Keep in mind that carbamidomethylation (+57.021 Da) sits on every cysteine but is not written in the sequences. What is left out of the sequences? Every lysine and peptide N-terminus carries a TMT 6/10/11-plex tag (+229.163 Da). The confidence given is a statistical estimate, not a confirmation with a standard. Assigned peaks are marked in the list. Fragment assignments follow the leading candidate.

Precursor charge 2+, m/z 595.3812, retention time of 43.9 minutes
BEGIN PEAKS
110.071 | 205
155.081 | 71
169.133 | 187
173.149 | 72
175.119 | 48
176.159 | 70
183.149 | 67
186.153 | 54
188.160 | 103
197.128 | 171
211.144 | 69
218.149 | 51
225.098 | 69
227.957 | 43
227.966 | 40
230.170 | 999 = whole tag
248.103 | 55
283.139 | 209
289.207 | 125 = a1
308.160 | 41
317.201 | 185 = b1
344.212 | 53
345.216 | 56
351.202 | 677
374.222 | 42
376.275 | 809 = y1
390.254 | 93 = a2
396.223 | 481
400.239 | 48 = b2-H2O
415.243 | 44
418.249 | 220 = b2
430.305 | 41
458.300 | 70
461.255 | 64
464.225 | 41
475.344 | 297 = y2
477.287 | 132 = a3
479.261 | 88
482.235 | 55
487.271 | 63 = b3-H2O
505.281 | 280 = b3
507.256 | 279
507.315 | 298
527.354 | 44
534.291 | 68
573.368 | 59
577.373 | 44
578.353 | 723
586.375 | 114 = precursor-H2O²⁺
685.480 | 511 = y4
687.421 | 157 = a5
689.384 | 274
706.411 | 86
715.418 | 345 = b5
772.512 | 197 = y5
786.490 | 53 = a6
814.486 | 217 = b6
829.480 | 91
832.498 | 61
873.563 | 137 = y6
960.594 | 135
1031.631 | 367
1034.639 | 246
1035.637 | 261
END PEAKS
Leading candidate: STSPIVK (prob. 0.95)
PTMs: only the fixed ones | Theoretical neutral mass: 1188.7484 Da | Error: -0.4 ppm | Matched intensity: 44% | Cleavages seen: 5 of 6 | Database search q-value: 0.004 | Neutral mass: 1188.748 Da | Termini: one end was not made by the enzyme

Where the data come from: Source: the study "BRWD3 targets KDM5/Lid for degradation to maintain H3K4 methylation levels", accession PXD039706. The origin of the sample is Drosophila melanogaster. Sample details: material: embryos; time: 18-24 h after egg laying; extract: anti-HA immunoprecipitation; mixed conditions: BRWD3-HA IP and Oregon-R control IP, 3 replicates each. Digestion of the proteins employed trypsin. Peptides were fragmented with HCD and the spectra were recorded on Orbitrap Fusion.